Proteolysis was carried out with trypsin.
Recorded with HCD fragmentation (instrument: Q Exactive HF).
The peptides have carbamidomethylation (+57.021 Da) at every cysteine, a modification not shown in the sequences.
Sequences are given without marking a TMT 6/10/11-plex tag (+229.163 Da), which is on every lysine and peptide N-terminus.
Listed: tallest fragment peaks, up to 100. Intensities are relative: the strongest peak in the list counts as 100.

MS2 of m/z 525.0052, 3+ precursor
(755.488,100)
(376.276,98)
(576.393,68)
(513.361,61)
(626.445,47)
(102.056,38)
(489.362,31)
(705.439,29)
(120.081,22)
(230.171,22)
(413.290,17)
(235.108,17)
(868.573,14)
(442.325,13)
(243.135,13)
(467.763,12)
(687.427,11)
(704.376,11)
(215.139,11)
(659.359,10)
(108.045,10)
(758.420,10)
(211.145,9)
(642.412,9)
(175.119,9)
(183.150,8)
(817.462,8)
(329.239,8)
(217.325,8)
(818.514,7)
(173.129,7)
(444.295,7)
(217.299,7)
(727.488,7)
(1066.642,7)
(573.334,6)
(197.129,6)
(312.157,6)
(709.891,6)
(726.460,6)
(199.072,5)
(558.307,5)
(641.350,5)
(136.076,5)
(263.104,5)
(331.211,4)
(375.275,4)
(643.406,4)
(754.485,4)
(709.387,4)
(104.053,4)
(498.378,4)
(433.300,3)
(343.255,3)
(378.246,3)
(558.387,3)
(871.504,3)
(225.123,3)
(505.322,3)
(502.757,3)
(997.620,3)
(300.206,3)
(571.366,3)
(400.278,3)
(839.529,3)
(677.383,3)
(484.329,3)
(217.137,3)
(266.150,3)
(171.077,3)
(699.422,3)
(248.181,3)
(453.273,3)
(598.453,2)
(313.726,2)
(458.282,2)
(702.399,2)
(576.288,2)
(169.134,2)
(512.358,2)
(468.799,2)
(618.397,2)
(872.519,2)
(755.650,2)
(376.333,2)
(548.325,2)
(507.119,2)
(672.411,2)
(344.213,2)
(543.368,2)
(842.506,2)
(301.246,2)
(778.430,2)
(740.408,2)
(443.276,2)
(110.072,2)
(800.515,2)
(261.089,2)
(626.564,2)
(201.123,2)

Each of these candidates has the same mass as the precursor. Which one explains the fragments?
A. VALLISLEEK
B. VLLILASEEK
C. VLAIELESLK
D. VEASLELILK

It's C: VLAIELESLK.

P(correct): 99%
Interpreted peaks: y1 +K (376.276) | y2 +L (489.362) | y3 +S (576.393) | y4 +E (705.439) | y5 +L (818.514) | b1 +V (329.239) | b2 +L (442.325) | b3 +A (513.361) | b4 +I (626.445) | b5 +E (755.488) | b6 +L (868.573) | b7 +E (997.620) | y3-H2O (558.387) | y4-H2O (687.427) | y4-H2O²⁺ (344.213) | y5-H2O (800.515) | b8-H2O (1066.642) | a1 (301.246) | a4 (598.453) | a5 (727.488) | SL-CO internal (173.129) | SL internal (201.123) | IE-CO internal (215.139) | IE-H2O internal (225.123) | IE internal (243.135) | imm E (102.056) | tag ion (230.171)